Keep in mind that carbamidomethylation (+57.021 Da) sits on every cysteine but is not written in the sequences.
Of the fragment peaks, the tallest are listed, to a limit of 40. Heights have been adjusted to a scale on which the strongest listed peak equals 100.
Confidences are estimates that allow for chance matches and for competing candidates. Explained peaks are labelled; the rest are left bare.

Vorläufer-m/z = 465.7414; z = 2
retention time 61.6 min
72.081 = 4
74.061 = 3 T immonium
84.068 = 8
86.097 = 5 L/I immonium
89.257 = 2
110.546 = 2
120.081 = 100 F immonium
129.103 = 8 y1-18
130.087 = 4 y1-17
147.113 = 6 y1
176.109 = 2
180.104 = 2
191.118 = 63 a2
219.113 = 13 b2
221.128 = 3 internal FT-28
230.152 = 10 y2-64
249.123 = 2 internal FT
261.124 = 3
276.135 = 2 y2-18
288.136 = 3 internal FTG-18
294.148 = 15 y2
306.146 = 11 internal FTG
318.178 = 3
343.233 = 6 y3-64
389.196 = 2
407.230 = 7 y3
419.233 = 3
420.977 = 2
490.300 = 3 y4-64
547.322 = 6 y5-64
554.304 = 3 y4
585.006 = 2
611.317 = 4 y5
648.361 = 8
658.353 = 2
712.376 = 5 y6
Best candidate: AFTGFLM(+15.99)K
Match probability: 99%
Elemental formula: C44H67N9O11S; Calculated monoisotopic mass: 929.4681 Da; Bond coverage: 6 of 7; Source protein: Aspartyl/glutamyl-tRNA(Asn/Gln) amidotransferase subunit B (gatB, Q04M42); Residues: 448-455; Neutral mass: 929.468 Da

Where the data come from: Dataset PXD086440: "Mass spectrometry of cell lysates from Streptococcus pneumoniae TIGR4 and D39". Organisms in this study: Streptococcus pneumoniae TIGR4 and Streptococcus pneumoniae D39. Recorded for this sample: strain: TIGR4; genotype: wild type; material: cell lysate; extract: size-exclusion fractions 4-5, >10 kDa, SDS-PAGE band. Digested with trypsin. MS instrument: Q Exactive HF.